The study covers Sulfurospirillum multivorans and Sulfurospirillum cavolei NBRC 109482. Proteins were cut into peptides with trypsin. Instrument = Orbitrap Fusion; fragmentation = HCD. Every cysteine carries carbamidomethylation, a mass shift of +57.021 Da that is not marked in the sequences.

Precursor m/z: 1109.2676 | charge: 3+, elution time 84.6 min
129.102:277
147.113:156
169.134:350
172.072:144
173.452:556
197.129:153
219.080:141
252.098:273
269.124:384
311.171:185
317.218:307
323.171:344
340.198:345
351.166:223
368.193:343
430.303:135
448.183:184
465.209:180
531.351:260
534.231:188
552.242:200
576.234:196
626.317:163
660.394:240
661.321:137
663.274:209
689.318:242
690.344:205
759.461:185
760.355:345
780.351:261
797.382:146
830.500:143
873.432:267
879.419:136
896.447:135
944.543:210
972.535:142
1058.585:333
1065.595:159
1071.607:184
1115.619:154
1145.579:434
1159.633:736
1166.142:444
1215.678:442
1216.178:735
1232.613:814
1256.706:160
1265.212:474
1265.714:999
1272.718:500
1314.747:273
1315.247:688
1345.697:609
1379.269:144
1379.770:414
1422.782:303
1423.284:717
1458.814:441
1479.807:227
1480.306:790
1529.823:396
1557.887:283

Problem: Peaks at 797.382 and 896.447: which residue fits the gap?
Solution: Subtraction gives 99.065, which matches the residue mass of valine (V) (99.068).

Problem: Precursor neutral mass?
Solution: Using (m/z − 1.00728) × 3, the mass is 3324.781 Da.

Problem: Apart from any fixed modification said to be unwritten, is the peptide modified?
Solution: No, there is none to report.

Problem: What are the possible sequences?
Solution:
1) NGPVNSEVVVTTASGDKIVSVITNNAVETLGLK, near certain, 99%

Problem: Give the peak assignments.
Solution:
- y1-18, 129.102
- y1, 147.113
- PV-28 internal, 169.134
- b2, 172.072
- PV internal, 197.129
- b3-17, 252.098
- b3, 269.124
- PVN internal, 311.171
- y3, 317.218
- a4, 340.198
- b4-17, 351.166
- b4, 368.193
- y4, 430.303
- b5-17, 465.209
- y5, 531.351
- b6-17, 552.242
- PVNSEV internal, 626.317
- y6, 660.394
- y7, 759.461
- b8-17, 780.351
- b8, 797.382
- y8, 830.500
- b9-17, 879.419
- b9, 896.447
- y9, 944.543
- y10, 1058.585
- y22^2, 1115.619
- y11, 1159.633
- y23^2, 1166.142
- y24^2, 1215.678
- y24^2 13C, 1216.178
- y25-17^2, 1256.706
- y25^2, 1265.212
- y25^2 13C, 1265.714
- y12, 1272.718
- y26^2, 1314.747
- y26^2 13C, 1315.247
- y27^2, 1379.269
- y27^2 13C, 1379.770
- y28^2, 1422.782
- y28^2 13C, 1423.284
- y14, 1458.814
- y29^2, 1479.807
- y15, 1557.887

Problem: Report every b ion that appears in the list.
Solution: b2, b3, b4, b8 and b9.